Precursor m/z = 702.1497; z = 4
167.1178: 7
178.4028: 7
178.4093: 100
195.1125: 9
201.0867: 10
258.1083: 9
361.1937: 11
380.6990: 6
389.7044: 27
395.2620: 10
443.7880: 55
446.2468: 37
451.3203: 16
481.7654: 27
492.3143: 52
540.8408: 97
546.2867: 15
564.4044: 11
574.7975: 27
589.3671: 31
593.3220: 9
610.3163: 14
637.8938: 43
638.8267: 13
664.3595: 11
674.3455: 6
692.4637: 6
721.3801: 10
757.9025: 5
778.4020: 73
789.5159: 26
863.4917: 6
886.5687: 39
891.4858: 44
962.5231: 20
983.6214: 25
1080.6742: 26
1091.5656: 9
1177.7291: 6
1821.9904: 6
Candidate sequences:
  [TMTpro]-SGGSAGGLAEGAGALAPPPPPPQIK[TMTpro] [0.99]
Modified residues: a TMTpro tag on the N-terminus and a TMTpro tag on K25
Molecular formula: C113[13C]14H207N29[15N]4O37
Calculated mass: 2804.5682 Da
Share of listed intensity explained: 69%
Bond coverage: 16 of 24
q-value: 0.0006
Protein match: ETS domain-containing transcription factor ERF (ERF, P50548)
Location: 402-426
Species: Homo sapiens
Peak annotations: 540.8408: y7²⁺, 778.4020: b7, 443.7880: y5²⁺, 492.3143: y6²⁺, 891.4858: b8, 637.8938: y9²⁺, 886.5687: y5, 589.3671: y8²⁺, 1080.6742: y7, 789.5159: y4, 983.6214: y6, 962.5231: b9, 451.3203: y1, 664.3595: b5, 564.4044: y2, 395.2620: y4²⁺, 201.0867: internal AE, 721.3801: b6, 593.3220: b4, 258.1083: internal AEG, 195.1125: internal PP, 1091.5656: b10, 167.1178: internal PP-CO, 1177.7291: y8, 863.4917: a8, 692.4637: y3

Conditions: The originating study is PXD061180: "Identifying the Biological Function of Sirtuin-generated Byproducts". In terms of species, the sample is from Homo sapiens. Sample details: strain: HCT116; material: cell lysate; extract: soluble fraction after 48-58 °C heat gradient; multiplexed treatments: water control, O-acetyl-ADP-ribose, ADP-ribose, nicotinamide, NAD, AMP (1 mM each). Proteins were proteolysed with trypsin. Acquisition details: instrument Orbitrap Fusion Lumos, fragmentation HCD.